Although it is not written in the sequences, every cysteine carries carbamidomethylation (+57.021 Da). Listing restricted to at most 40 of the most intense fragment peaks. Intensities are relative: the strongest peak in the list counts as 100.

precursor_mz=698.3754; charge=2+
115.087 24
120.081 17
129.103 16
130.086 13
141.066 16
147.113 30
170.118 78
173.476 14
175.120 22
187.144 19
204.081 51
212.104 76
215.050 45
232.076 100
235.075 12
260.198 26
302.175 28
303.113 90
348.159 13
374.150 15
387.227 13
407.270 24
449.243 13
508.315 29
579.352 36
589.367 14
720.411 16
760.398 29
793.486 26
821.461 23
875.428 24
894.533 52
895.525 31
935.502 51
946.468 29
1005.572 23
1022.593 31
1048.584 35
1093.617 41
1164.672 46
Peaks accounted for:
147.113  y1
260.198  y2
407.270  y3
508.315  y4
579.352  y5
793.486  y6
894.533  y7
1022.593  y8
1164.672  y10
232.076  b2
303.113  b3
374.150  b4
129.103  y1-H2O
130.086  y1-NH3
1005.572  y8-NH3
204.081  a2
387.227  internal TK[hydroxyisobutyryl]A
120.081  imm. F
Candidate sequences:
1. ACAAQTK[hydroxyisobutyryl]ATFLK (confidence 90%)
Modifications: hydroxyisobutyrylation on K7
Formula: C61H102N16O19S
Precursor error: +9.6 ppm
Cleavages seen: 10 of 11
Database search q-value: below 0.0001

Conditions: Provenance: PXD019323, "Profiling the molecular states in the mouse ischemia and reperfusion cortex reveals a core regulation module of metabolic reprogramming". The sample was obtained from Mus musculus. Digestion of the proteins employed trypsin. Acquisition: HCD on Q Exactive Plus.